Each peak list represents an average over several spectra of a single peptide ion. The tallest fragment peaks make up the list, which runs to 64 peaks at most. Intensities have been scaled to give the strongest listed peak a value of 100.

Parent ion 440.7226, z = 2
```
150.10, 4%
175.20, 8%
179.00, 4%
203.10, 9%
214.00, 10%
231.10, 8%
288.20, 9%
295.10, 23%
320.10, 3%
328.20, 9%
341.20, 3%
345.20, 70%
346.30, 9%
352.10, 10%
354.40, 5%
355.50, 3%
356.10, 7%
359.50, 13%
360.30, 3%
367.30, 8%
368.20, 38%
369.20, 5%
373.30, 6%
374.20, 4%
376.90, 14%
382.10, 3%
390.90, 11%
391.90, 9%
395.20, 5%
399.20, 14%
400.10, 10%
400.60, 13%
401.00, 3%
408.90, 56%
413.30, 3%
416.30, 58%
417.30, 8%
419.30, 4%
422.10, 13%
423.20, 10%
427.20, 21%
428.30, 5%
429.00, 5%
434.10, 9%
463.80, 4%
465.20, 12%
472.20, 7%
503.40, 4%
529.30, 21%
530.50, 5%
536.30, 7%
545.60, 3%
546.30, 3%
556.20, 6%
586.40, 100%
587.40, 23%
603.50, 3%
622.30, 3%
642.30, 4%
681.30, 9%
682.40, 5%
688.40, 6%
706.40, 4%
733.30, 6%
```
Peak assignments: 175.20 (y1), 288.20 (y2), 295.10 (b2), 328.20 (y3-17), 345.20 (y3), 352.10 (b3), 367.30 (y7^2), 399.20 (y4-17), 416.30 (y4), 417.30 (y4 13C), 465.20 (b4), 529.30 (y5), 536.30 (b5), 586.40 (y6), 587.40 (y6 13C), 688.40 (b7-18), 706.40 (b7)
Leading candidate: M[Oxidation]M[Oxidation]GLAGLR
Estimated confidence: 99%
Molecular formula: C35H65N11O11S2 | Monoisotopic mass: 879.4306 Da | Bonds covered: 7 of 7 | Organism: Schizosaccharomyces pombe | Order taken from the database: none

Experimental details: The sample analysed here came from Schizosaccharomyces pombe. Peptides were fragmented with CID. The fragment scans are low resolution (about ±0.5 m/z).